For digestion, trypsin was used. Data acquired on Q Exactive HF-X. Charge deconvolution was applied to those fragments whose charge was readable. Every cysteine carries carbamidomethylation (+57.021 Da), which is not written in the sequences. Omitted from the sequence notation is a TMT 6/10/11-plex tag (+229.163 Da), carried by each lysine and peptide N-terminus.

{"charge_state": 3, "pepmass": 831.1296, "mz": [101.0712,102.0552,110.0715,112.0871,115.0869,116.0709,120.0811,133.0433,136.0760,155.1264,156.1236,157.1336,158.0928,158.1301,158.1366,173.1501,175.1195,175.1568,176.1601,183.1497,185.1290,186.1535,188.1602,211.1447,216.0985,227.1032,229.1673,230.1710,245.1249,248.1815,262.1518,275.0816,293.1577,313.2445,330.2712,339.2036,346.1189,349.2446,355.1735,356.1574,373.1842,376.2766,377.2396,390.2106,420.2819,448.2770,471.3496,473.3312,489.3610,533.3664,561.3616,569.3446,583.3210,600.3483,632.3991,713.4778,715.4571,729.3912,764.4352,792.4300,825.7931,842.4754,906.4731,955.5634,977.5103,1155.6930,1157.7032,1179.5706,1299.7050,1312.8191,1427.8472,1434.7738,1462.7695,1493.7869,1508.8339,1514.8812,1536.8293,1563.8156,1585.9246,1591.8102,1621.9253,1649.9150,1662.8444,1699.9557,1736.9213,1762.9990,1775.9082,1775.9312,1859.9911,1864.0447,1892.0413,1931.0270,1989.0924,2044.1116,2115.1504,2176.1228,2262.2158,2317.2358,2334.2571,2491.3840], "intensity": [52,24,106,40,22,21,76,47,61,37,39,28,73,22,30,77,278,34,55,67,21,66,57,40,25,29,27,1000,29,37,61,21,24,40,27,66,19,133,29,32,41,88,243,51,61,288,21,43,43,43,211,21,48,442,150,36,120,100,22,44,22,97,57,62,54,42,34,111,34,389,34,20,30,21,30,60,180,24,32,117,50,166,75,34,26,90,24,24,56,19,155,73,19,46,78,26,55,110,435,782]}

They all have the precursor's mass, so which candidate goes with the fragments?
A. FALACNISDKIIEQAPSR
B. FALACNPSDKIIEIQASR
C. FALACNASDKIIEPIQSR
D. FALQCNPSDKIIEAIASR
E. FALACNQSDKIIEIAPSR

(C)
Count the b and y ions that match: 15 for A, 15 for B, 29 for C, 9 for D and 15 for E.

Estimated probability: 99%
Ion assignments:
ion	m/z
whole tag	230.1710
parent+	2491.3840
y5+	600.3483
y9+	1312.8191
b2+	448.2770
y1+	175.1195
b1+	377.2396
b3+	561.3616
b10+	1536.8293
b11+	1649.9150
b13+	1892.0413
b4+	632.3991
a1+	349.2446
b9+	1179.5706
y6+	729.3912
y7+	842.4754
b12+	1762.9990
y17+	2115.1504
F immonium	120.0811
y1-NH3+	158.0928
y15+	1931.0270
PI-CO internal	183.1497
PIQ internal	339.2036
y8+	955.5634
a2+	420.2819
y2+	262.1518
y11+	1514.8812
b6+	906.4731
y14+	1859.9911
b7+	977.5103
Q immonium	101.0712
y3+	390.2106
a11+	1621.9253
y5-NH3+	583.3210
C(cam) immonium	133.0433
y16+	2044.1116
b5+	792.4300
a3+	533.3664
y3-NH3+	373.1842
PI internal	211.1447
R-NH3 immonium	112.0871
KIIE internal	713.4778
y13+	1699.9557
y10+	1427.8472
y12+	1585.9246
a10+	1508.8339
y2-NH3+	245.1249
EP internal	227.1032
AL-CO internal	157.1336
QS internal	216.0985
E immonium	102.0552
a5+	764.4352
CN internal	275.0816
KI internal	471.3496
AL internal	185.1290
b14+	1989.0924
a13+	1864.0447
ACN internal	346.1189